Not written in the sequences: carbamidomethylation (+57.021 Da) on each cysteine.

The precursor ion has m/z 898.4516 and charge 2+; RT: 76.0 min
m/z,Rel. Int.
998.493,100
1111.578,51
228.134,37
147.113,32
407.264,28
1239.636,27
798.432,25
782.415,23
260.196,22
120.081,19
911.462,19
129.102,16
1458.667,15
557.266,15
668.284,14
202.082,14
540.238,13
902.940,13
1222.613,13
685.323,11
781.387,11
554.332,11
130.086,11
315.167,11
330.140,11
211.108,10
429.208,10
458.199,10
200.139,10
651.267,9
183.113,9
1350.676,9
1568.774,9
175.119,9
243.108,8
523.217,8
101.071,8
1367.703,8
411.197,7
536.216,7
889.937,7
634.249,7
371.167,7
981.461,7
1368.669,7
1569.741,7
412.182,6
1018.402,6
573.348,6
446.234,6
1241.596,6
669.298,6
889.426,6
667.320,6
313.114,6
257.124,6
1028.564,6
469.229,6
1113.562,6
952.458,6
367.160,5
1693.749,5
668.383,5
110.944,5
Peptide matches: {"LNSNQQISENNFFIK": "confident, 99%"}
Mods: none; Monoisotopic mass: 1794.8901 Da; Share of listed intensity explained: 75%; Protein: Translocon at the inner envelope membrane of chloroplasts 214 (ORF464, A0A2Z6DT97); Position in protein: 105-119; Species: Marchantia polymorpha; Neutral mass: 1794.889 Da; Residues the ladder does not order: L1-N2
Matched peaks:
m/z 101.071: immonium Q
m/z 120.081: immonium F
m/z 129.102: y1-H2O
m/z 130.086: y1-NH3
m/z 147.113: y1
m/z 200.139: a2
m/z 202.082: internal NS
m/z 211.108: b2-NH3
m/z 228.134: b2
m/z 243.108: internal NQ
m/z 257.124: internal QQ
m/z 260.196: y2
m/z 315.167: b3
m/z 330.140: internal SNQ
m/z 371.167: internal NQQ
m/z 407.264: y3
m/z 411.197: b4-H2O
m/z 412.182: b4-NH3
m/z 429.208: b4
m/z 458.199: internal SNQQ
m/z 540.238: b5-NH3
m/z 554.332: y4
m/z 557.266: b5
m/z 667.320: b6-H2O
m/z 668.383: y5
m/z 685.323: b6
m/z 781.387: b7-NH3
m/z 782.415: y6
m/z 889.937: precursor-NH3^2
m/z 911.462: y7
m/z 981.461: y8-NH3
m/z 998.493: y8
m/z 1111.578: y9
m/z 1222.613: y10-NH3
m/z 1239.636: y10
m/z 1350.676: y11-NH3
m/z 1367.703: y11
m/z 1568.774: y13

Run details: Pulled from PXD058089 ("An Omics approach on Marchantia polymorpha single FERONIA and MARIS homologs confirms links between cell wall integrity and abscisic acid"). Origin (species): Marchantia polymorpha. Recorded for this sample: run type: fraction series; material: thallus with rhizoids; pooled conditions: Tak-1, Tak-2, Mpfer-1, Mpmri-1; extract: strong cation exchange fractionation; fraction: SCX fraction 7. Peptides were produced with trypsin as the protease. Spectra from Q Exactive Plus, fragmentation method HCD.